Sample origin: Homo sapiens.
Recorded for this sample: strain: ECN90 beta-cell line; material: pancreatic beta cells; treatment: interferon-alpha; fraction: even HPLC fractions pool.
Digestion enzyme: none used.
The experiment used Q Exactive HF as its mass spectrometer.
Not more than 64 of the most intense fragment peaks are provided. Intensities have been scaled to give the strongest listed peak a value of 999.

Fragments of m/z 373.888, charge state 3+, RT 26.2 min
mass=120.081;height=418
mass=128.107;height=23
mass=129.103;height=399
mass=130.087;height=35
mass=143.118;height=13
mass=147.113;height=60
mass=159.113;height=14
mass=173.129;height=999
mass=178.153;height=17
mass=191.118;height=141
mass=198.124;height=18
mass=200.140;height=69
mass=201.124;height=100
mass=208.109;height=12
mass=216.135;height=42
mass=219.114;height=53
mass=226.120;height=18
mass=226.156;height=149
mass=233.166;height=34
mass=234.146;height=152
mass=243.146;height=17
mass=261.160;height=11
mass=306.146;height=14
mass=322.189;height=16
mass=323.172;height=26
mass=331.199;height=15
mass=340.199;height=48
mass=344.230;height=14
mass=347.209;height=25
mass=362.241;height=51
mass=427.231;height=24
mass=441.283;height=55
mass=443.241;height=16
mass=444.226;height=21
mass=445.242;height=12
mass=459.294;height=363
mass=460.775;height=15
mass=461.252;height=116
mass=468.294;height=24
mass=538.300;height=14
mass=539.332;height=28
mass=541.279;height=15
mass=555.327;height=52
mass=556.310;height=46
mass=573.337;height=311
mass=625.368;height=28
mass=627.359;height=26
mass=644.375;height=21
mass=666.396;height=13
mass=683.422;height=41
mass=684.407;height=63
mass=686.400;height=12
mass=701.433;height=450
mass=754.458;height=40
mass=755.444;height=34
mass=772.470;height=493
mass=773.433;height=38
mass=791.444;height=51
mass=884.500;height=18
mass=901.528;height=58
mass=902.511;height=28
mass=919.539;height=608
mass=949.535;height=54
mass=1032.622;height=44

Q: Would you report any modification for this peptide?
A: Modifications to report: none.

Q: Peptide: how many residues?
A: Number of residues: 10.

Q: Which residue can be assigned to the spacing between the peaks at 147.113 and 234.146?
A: It works out to 87.033, which fits serine (S) (residue mass 87.032).

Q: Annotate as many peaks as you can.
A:
147.113  y1 +K
234.146  y2 +S
362.241  y3 +K
459.294  y4 +P
573.337  y5 +N
701.433  y6 +K
772.470  y7 +A
919.539  y8 +F
1032.622  y9 +L
201.124  b2 +SL
129.103  y1-18
130.087  y1-17
216.135  y2-18
344.230  y3-18
441.283  y4-18
555.327  y5-18
556.310  y5-17
683.422  y6-18
684.407  y6-17
754.458  y7-18
755.444  y7-17
901.528  y8-18
902.511  y8-17
173.129  a2
191.118  internal-FA-28
200.140  internal-AK
219.114  internal-FA
226.156  internal-PK
233.166  internal-LF-28
243.146  internal-KN
261.160  internal-LF
340.199  internal-KNP
347.209  internal-FAK
427.231  internal-NPKS
461.252  internal-FAKN
468.294  internal-KNPK
120.081  imm. F

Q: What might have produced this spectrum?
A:
  SLFAKNPKSK: almost certain, 99%

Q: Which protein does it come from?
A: Splicing factor 3A subunit 3 (SF3A3, Q12874), residues 299 to 308.